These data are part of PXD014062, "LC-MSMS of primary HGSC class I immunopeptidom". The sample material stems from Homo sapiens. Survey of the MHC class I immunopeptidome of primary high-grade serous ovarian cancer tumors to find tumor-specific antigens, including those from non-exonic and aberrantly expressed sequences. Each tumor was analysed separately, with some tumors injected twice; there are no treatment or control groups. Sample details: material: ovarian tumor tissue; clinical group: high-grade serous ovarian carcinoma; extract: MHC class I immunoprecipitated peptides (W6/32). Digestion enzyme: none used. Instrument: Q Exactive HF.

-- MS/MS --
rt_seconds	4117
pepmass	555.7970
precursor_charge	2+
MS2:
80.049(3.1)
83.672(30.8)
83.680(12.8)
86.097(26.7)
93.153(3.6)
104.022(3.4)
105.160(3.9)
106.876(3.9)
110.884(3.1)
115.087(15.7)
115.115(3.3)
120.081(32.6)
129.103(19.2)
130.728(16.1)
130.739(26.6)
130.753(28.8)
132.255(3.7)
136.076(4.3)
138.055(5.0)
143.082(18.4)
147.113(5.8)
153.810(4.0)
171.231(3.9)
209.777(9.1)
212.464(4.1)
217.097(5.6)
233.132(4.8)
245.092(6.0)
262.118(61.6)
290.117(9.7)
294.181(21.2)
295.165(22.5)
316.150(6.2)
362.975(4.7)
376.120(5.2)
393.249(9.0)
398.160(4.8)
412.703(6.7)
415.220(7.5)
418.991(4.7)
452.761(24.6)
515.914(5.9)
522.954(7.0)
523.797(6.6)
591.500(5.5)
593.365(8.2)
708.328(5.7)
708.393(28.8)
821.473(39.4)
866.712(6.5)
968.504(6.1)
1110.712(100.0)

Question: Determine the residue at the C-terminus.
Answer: K, that is, lysine.

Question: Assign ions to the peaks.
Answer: 147.113 [y1+], 294.181 [y2+], 393.249 [y3+], 593.365 [y5+], 708.393 [y6+], 821.473 [y7+], 968.504 [y8+], 143.082 [b2+], 290.117 [b3+], 129.103 [y1-H2O+], 115.087 [a2+], 262.118 [a3+], 523.797 [prec-CH4SO++], 316.150 [int(DTV)], 415.220 [int(DTVV)], 86.097 [imm(L/I)], 120.081 [imm(F)]

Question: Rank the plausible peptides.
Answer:
1. AAM(+15.99)LDTVVFK: firm

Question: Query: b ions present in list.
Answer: b2 and b3.

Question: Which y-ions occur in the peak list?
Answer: y1, y2, y3, y5, y6, y7 and y8.